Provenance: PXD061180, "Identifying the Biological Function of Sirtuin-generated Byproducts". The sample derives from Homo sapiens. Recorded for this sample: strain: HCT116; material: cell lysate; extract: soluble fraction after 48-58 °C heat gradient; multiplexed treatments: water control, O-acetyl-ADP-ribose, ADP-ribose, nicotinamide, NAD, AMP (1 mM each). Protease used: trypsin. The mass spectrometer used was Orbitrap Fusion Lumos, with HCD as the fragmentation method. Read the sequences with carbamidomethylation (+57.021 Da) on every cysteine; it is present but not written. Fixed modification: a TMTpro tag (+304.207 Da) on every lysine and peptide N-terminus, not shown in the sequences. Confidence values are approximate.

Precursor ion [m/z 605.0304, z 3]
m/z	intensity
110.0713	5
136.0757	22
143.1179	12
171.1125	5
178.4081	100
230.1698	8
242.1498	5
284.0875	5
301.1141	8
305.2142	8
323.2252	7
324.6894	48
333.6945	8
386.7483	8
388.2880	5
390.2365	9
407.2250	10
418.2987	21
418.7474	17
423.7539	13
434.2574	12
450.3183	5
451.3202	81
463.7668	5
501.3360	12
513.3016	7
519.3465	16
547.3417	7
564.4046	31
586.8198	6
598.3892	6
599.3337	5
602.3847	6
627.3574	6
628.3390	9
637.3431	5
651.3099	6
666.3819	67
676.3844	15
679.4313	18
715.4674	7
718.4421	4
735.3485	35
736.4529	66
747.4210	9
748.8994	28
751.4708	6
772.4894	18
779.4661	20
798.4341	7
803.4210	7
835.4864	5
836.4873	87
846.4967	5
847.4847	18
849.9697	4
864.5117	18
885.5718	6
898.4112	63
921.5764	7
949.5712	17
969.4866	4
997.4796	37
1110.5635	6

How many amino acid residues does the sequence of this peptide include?
Residue count: 11.

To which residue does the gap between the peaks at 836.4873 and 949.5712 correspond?
The spacing comes out at 113.0839. That corresponds to leucine or isoleucine (L/I), residue mass 113.0841.

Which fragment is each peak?
mz,ion
451.3202,y1 +K
564.4046,y2 +L
679.4313,y3 +D
736.4529,y4 +G
864.5117,y5 +Q
418.2987,b1 +I
519.3465,b2 +T
666.3819,b3 +M[Oxidation]
779.4661,b4 +L
836.4873,b5 +G
949.5712,b6 +I
718.4421,y4-H2O
846.4967,y5-H2O
847.4847,y5-NH3
423.7539,y5-H2O²⁺
501.3360,b2-H2O
602.3847,b3-CH4SO
715.4674,b4-CH4SO
772.4894,b5-CH4SO
885.5718,b6-CH4SO
751.4708,a4
921.5764,a6
143.1179,int LG-CO
171.1125,int LG
242.1498,int IQ
301.1141,int QGD
305.2142,tag ion

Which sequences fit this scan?
ITM[Oxidation]LGIQGDLK
Match confidence: almost certain

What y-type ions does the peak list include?
y1, y2, y3, y4 and y5.

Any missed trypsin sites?
There are none.